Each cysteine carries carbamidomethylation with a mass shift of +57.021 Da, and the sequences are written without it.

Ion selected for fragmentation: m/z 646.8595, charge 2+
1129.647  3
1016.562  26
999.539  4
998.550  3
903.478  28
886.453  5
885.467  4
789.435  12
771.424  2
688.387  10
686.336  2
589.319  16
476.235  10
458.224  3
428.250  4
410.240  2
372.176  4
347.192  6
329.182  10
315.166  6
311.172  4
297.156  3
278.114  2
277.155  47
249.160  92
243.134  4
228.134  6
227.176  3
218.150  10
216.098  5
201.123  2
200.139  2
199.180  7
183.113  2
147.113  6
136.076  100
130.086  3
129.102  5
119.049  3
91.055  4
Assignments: y1 +K at 147.113; y2 +A at 218.150; y3 +E at 347.192; y4 +E at 476.235; y5 +L at 589.319; y6 +V at 688.387; y7 +T at 789.435; y8 +N at 903.478; y9 +I at 1016.562; y10 +L at 1129.647; b2 +YL at 277.155; y1-H2O at 129.102; y1-NH3 at 130.086; y2-H2O at 200.139; y2-NH3 at 201.123; y3-H2O at 329.182; y4-H2O at 458.224; y7-H2O at 771.424; y8-H2O at 885.467; y8-NH3 at 886.453; y9-H2O at 998.550; y9-NH3 at 999.539; a2 at 249.160; int. LI-CO at 199.180; int. NT at 216.098; int. LI at 227.176; int. IN at 228.134; int. LE at 243.134; int. NTV-H2O at 297.156; int. NTV at 315.166; int. LEE at 372.176; int. INTV at 428.250; imm. Y at 136.076
Candidate: YLINTVLEEAK
Assignment confidence: very high, 99%
Other contenders: none found
Calculated monoisotopic mass: 1291.7024 Da | Matched intensity: 96% | Backbone bonds with an ion: 10 of 10 | From protein: NADPH-dependent FMN reductase (Cthe_0870, A3DDS5) | Organism: Acetivibrio thermocellus | Order taken from the database: none

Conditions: Experimental condition: organism: SEM1b microbial consortium (Ruminiclostridium thermocellum, Coprothermobacter proteolyticus, Methanothermobacter thermautotrophicus and others); material: cells from culture; medium: spruce cellulose medium; time: 13 h. Peptides were generated by digestion with trypsin. Setup: Q Exactive, HCD.